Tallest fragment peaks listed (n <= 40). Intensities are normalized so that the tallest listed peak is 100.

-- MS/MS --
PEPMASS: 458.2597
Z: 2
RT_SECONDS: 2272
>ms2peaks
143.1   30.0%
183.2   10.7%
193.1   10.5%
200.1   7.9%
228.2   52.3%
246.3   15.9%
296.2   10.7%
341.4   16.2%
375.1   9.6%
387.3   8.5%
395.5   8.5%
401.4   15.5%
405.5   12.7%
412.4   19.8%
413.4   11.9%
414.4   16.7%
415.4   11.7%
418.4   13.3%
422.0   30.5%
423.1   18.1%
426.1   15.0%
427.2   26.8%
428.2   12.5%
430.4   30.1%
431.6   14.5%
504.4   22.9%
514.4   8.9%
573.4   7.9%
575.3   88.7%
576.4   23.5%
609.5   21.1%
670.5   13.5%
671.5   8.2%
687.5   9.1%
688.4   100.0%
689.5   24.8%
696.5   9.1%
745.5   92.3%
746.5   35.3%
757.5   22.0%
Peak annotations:
- y2, 246.3
- y4, 504.4
- y5, 575.3
- y6, 688.4
- y7, 745.5
- b2, 228.2
- b3, 341.4
- b4, 412.4
- a1, 143.1
- a2, 200.1
- b6 or y6-H2O, 670.5
- y5 iso1, 576.4
- y6 iso1, 689.5
- y7 iso1, 746.5
Best match: [Carbamidomethyl]-IGLAEEVK, medium
Measured neutral mass: 914.505 Da

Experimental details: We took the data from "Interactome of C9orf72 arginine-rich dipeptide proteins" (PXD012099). Origin (species): Drosophila melanogaster. Sample details: material: brain (adult neurons); genotype: elavGS-driven polyGR (90-100 repeats) with GSTAP tag; treatment: bait: polyGR; extract: tandem affinity purification (GSTAP). The proteins had been digested by trypsin. Instrument used: LTQ Orbitrap Velos. Fragmentation used: CID. MS2 resolution: low (0.5 m/z tolerance).